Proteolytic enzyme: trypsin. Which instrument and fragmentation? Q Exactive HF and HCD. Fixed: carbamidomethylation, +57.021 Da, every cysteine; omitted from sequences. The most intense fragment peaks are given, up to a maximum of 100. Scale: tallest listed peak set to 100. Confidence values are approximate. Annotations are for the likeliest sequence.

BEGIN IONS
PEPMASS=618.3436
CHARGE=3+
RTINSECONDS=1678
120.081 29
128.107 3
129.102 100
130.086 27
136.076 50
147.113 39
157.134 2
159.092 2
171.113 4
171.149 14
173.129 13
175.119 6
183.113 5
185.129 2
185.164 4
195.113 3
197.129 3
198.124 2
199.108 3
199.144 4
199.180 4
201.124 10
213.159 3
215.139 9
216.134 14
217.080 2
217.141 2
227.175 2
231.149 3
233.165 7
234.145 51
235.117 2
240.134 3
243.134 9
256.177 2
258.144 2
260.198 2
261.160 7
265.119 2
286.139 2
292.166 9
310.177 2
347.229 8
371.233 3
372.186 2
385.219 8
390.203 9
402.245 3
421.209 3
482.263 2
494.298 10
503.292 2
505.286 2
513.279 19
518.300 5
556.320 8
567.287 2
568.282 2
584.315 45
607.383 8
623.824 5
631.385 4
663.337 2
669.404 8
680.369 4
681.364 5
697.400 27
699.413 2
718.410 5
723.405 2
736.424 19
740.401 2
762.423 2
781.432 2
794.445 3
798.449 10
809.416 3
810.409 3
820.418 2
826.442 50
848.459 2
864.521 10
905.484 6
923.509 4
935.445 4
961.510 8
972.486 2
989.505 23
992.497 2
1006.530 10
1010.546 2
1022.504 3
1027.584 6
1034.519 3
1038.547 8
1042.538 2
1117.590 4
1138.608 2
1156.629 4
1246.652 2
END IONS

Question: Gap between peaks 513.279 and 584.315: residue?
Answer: Subtraction gives 71.036, which matches the residue mass of alanine (A) (71.037).

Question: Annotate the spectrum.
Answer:
y1 +K 147.113
y2 +S 234.145
y3 +I 347.229
y4 +F 494.298
y5 +I 607.383
y6 +E 736.424
y7 +K 864.521
y8 +Y 1027.584
y9 +E 1156.629
b2 +RV 256.177
b3 +E 385.219
b4 +Q 513.279
b5 +A 584.315
b6 +L 697.400
b7 +E 826.442
b8 +Y 989.505
b10 +KE 1246.652
b10++ 623.824
b11++ +I 680.369
y1-H2O 129.102
y1-NH3 130.086
y2-H2O 216.134
y6-H2O 718.410
y8-H2O++ 505.286
y9-H2O 1138.608
b2-NH3++ 120.081
b5-NH3 567.287
b7-NH3 809.416
b8-NH3 972.486
a5 556.320
a6 669.404
a7 798.449
a8 961.510
internal-AL-CO 157.134
internal-IS-CO 173.129
internal-IS-H2O 183.113
internal-AL 185.129
internal-IS 201.124
internal-LE-CO 215.139
internal-IF-CO 233.165
internal-KE-H2O 240.134
internal-LE 243.134
internal-KE 258.144
internal-IF 261.160
internal-YK 292.166
internal-EIF 390.203
internal-EYK 421.209
internal-KEIF 518.300
imm(Y) 136.076

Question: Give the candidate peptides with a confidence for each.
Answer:
1) RVEQALEYKEIFISK	0.99

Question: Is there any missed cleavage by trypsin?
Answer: missed=2; after R1 and K9.

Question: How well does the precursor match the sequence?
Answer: Since the calculated m/z is 618.3438, the error works out to -0.3 ppm.